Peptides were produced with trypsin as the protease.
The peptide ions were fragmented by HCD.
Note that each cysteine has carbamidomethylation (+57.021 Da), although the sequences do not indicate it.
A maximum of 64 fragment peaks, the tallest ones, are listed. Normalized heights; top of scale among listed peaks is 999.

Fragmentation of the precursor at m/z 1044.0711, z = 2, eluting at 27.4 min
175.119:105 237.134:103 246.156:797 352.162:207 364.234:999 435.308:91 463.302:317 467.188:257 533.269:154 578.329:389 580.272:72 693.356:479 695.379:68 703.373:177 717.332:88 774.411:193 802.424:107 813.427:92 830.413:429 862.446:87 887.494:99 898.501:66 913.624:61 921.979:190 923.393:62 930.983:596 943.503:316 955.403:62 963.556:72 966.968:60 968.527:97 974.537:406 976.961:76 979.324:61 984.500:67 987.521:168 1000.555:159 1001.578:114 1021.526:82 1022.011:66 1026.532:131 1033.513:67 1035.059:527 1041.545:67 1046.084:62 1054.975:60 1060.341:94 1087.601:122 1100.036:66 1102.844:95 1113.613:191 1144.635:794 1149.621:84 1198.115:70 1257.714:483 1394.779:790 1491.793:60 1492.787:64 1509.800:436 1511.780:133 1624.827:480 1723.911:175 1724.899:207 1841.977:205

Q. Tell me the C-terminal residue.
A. Arginine, R.

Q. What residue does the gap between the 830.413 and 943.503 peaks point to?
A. The gap comes to 113.090. The residue that fits is leucine or isoleucine (L/I), residue mass 113.084.

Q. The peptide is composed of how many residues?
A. Residues: 20.

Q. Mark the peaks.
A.
175.119 → y1
246.156 → y2
533.269 → y5
703.373 → y7
774.411 → y8
887.494 → y9
1087.601 → y11
1144.635 → y12
1257.714 → y13
1394.779 → y14
1509.800 → y15
1624.827 → y16
1723.911 → y17
862.446 → y17^2
930.983 → y18^2
987.521 → y19^2
364.234 → b3
463.302 → b4
578.329 → b5
693.356 → b6
830.413 → b7
943.503 → b8
1113.613 → b10
1841.977 → b18
1491.793 → y15-18
1492.787 → y15-17
921.979 → y18-18^2
435.308 → a4
802.424 → a7
1035.059 → p-18^2
237.134 → HV internal
352.162 → HVD internal
467.188 → HVDN[+0.9840] internal

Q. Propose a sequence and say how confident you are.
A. ILHVDN[+0.9840]HIGISIAGLTADAR [confident]

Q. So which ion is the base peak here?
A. m/z 364.234: b3, the first 3 residues (ILH), charge 1+.

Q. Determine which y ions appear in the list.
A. y1, y2, y5, y7, y8, y9, y11, y12, y13, y14, y15, y16, y17, y18 and y19.